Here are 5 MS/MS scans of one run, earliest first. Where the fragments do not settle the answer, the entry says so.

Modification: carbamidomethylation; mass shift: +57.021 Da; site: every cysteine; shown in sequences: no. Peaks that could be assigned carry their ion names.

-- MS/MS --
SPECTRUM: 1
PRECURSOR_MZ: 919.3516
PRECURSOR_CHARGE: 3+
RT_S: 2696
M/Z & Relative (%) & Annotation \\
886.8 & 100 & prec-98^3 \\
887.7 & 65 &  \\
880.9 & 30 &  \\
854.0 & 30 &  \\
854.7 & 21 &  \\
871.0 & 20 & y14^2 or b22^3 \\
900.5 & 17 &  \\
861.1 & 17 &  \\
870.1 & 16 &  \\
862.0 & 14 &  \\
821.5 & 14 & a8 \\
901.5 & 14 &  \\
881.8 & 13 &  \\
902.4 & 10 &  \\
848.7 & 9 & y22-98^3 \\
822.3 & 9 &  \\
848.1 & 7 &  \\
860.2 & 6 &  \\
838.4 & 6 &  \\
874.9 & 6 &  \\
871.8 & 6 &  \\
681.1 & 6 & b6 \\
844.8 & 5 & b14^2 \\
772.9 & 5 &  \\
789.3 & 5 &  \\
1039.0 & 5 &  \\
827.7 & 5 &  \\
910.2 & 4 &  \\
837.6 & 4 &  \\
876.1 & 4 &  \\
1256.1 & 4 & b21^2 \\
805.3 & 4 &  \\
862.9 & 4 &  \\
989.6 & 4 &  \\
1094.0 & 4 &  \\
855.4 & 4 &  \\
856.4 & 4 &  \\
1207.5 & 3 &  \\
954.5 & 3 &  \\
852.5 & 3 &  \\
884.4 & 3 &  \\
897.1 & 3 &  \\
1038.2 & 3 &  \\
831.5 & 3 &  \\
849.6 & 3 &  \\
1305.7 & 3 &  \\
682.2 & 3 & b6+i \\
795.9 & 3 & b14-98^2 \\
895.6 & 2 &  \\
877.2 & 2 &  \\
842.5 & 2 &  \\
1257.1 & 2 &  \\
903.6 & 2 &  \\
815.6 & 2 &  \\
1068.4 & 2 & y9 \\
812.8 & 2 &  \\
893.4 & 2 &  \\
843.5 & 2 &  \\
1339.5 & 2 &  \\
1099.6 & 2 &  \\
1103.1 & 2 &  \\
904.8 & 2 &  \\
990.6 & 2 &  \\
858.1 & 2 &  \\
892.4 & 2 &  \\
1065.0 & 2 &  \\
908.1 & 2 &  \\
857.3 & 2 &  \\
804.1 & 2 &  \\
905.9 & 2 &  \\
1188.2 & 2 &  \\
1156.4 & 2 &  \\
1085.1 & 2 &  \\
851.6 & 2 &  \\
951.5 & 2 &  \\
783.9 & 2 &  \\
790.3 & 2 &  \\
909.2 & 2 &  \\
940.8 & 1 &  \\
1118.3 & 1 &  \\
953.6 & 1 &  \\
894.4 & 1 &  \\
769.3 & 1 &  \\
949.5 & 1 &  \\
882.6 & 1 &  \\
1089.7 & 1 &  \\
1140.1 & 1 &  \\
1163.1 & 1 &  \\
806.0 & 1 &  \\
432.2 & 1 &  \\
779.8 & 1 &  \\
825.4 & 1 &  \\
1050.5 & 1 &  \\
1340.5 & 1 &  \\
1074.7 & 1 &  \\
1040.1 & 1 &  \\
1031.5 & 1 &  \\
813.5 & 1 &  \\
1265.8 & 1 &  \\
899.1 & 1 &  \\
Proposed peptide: DEHGLEPAS[Phospho]PRHS[Phospho]DNPS[Phospho]EEGEVK (95%)
Backbone bonds with an ion: 3 of 22

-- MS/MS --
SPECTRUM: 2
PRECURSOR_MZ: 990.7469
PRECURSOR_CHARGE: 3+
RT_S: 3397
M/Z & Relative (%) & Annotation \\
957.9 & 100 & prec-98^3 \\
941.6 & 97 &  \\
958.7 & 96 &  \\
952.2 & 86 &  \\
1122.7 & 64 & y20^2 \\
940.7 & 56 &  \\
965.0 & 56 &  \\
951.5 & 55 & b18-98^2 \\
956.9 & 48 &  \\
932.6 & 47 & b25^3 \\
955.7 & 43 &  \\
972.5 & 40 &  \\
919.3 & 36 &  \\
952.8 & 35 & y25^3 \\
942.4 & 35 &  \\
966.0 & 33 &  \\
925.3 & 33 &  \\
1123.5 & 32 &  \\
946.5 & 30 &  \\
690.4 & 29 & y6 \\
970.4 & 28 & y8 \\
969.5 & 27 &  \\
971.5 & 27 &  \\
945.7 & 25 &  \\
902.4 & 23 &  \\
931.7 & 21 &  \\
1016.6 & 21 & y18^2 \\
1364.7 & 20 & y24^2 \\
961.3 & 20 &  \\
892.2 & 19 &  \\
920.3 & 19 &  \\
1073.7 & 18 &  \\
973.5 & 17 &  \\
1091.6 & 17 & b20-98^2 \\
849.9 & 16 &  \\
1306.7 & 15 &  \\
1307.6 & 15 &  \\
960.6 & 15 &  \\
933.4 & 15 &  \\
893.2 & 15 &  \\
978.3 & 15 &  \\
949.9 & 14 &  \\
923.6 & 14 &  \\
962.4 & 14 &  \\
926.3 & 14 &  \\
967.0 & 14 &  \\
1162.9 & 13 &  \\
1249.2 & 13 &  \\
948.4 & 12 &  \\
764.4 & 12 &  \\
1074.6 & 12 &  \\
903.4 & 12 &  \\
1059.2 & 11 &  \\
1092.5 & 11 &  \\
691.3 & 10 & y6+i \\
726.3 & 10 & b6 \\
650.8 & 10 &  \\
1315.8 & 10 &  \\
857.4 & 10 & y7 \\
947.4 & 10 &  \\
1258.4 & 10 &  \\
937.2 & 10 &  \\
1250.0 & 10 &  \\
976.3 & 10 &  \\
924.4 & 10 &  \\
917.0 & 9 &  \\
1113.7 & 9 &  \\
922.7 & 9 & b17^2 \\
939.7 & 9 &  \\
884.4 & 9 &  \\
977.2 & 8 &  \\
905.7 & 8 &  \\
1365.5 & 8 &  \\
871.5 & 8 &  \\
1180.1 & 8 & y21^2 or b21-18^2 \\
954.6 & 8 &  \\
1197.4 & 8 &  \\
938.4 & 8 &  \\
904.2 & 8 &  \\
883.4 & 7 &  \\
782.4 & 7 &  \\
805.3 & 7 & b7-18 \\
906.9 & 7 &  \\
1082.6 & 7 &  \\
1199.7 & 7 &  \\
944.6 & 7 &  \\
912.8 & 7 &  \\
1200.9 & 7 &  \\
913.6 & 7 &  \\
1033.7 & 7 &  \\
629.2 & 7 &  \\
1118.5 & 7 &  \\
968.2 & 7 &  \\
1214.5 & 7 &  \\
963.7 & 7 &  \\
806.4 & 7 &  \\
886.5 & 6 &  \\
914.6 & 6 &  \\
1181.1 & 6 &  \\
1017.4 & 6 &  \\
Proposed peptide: LQDS[Phospho]SDPDTGSEEEVSSRLS[Phospho]PPHSPR with an M+1 precursor (45%); or LQDSS[Phospho]DPDTGSEEEVSSRLS[Phospho]PPHSPR with an M+1 precursor (30%); or LQDS[Phospho]SDPDTGSEEEVSSRLSPPHS[Phospho]PR with an M+1 precursor (5%)
The fragments leave the site open.

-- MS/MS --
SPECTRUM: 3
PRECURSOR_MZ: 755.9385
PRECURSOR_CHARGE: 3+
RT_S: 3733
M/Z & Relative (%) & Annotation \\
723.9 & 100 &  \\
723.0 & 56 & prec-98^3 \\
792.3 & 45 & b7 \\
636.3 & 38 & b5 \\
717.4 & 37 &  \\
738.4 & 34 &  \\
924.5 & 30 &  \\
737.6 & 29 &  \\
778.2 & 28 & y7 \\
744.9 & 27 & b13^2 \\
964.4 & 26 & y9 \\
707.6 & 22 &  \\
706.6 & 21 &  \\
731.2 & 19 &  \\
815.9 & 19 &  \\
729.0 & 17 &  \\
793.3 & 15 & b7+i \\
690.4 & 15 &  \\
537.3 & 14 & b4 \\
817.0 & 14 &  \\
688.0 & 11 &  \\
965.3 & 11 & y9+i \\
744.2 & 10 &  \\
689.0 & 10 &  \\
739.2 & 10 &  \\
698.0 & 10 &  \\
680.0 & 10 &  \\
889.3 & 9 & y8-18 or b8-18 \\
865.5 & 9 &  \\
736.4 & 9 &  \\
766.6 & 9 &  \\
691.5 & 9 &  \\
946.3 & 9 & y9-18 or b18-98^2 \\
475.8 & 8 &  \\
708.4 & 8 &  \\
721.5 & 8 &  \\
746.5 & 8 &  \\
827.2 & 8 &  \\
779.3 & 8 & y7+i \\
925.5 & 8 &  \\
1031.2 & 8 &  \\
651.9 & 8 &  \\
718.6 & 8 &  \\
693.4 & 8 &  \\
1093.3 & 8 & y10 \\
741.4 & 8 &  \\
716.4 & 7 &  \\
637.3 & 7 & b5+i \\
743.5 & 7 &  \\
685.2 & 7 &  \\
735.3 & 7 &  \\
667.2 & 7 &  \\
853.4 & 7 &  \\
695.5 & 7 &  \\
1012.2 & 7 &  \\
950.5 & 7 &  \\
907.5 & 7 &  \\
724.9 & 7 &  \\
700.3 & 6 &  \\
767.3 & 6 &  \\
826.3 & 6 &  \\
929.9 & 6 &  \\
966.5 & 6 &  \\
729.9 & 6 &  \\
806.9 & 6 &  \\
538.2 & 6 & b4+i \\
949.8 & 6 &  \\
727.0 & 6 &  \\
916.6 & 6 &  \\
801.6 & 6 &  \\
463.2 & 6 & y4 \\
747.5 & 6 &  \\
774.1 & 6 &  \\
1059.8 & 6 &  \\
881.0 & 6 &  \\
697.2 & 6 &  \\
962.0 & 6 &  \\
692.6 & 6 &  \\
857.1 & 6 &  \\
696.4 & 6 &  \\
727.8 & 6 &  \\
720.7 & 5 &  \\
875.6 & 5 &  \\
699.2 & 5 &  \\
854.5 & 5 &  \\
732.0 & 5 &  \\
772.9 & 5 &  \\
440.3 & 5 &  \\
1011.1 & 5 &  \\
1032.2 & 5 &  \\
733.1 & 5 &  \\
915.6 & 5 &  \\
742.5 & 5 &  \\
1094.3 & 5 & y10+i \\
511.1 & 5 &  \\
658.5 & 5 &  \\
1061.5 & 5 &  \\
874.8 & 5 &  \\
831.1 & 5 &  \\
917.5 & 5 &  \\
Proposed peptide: DYEEVGVDS[Phospho]VEGEGEEEGEE (99%)
Backbone bonds with an ion: 7 of 19

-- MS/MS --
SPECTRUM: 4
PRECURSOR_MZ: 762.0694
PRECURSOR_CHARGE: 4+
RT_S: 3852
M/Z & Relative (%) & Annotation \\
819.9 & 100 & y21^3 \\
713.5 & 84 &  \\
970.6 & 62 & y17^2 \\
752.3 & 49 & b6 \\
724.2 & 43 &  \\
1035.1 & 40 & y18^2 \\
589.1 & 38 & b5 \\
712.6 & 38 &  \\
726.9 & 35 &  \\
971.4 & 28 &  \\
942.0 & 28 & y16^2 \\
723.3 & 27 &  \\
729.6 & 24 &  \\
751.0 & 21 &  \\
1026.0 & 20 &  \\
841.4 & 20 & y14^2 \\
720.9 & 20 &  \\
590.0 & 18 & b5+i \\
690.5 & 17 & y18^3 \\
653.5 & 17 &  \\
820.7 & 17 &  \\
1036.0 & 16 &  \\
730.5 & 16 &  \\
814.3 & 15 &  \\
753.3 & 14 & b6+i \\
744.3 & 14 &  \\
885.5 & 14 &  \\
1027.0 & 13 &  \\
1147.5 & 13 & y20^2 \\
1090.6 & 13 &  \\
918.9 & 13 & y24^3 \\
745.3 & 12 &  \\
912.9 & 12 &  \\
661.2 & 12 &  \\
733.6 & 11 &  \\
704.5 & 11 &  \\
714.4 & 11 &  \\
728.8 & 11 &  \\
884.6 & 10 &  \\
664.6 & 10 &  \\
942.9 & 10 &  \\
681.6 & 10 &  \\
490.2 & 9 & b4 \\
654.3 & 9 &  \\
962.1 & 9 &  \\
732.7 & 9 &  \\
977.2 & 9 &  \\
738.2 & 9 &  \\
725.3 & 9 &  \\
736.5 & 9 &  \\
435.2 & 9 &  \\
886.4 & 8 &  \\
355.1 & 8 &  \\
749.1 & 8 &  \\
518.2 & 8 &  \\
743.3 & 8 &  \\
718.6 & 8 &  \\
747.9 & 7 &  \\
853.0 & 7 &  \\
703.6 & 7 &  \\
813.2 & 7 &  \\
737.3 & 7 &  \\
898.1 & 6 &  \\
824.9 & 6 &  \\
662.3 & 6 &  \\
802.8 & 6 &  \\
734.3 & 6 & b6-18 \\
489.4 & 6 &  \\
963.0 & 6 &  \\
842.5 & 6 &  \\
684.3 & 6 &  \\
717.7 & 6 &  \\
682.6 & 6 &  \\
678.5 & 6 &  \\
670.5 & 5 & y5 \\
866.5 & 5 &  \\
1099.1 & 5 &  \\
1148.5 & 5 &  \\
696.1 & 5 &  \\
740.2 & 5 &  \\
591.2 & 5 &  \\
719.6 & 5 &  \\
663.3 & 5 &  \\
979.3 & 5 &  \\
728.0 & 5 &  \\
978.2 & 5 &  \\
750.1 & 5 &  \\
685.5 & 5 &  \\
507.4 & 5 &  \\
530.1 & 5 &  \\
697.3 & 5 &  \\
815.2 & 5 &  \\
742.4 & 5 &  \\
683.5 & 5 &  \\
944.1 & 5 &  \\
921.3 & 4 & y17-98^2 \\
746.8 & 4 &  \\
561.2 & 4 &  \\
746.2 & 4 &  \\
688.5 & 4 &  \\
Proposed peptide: MCVVVYPQEGNSGAEET[Phospho]TDDLEEQHK (50%); or MCVVVYPQEGNSGAEETT[Phospho]DDLEEQHK (30%); or MCVVVYPQEGNS[Phospho]GAEETTDDLEEQHK (15%)
The fragments leave the site open.

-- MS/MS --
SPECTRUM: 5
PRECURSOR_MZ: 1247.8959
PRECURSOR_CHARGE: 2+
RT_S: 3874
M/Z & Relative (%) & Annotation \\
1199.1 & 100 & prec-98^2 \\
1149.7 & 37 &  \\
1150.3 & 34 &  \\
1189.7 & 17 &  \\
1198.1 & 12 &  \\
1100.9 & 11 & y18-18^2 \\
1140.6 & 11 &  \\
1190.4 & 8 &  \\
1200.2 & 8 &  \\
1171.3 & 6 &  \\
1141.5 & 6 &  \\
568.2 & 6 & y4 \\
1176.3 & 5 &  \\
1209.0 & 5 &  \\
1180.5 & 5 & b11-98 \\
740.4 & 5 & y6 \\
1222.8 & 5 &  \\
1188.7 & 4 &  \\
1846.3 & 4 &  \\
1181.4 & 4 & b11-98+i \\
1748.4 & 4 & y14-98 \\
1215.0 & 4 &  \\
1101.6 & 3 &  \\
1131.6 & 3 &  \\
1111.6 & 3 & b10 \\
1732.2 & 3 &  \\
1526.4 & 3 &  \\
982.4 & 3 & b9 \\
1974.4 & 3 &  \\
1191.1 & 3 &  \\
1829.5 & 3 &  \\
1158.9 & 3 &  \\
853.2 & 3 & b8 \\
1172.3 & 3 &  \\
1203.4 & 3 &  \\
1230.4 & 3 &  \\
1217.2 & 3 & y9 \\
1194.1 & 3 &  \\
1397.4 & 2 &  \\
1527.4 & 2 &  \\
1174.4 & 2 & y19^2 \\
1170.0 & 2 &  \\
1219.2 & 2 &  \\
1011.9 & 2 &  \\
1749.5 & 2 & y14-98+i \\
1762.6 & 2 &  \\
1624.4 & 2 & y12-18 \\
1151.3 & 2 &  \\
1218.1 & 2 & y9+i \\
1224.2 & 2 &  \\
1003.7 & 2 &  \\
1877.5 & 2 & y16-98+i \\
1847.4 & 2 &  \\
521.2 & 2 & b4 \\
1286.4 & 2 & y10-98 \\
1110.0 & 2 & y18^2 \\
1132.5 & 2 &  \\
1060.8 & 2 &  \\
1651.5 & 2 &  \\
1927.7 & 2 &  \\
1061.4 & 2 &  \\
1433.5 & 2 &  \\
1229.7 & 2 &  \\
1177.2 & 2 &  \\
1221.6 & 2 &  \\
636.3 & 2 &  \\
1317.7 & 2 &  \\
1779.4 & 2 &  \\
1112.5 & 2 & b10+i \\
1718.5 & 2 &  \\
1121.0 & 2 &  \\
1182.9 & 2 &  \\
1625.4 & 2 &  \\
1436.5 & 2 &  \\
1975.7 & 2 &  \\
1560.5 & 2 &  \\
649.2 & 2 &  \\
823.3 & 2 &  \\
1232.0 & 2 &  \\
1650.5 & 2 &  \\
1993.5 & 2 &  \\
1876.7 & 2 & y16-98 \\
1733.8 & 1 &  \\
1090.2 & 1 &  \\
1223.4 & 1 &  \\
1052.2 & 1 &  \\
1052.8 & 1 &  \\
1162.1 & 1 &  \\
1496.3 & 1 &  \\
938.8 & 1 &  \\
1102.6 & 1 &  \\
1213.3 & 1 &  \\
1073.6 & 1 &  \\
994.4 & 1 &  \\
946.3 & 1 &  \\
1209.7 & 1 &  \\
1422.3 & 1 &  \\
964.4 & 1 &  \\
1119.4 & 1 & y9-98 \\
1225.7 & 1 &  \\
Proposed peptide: FEDEGAGFEES[Phospho]S[Phospho]ET[Phospho]GDYEEK (90%)
Backbone bonds with an ion: 9 of 19

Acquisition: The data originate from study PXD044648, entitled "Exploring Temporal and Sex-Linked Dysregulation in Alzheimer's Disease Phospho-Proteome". The origin of the sample is Mus musculus. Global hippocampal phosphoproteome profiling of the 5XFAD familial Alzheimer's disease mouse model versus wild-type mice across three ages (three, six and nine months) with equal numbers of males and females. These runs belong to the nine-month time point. Conditions of this sample: material: hippocampus; time: 9 months of age; extract: TiO2-enriched phosphopeptides. Enzymatic digestion was performed using trypsin. Measured on LTQ Orbitrap Elite (CID). Fragment m/z values are accurate only to about 0.5.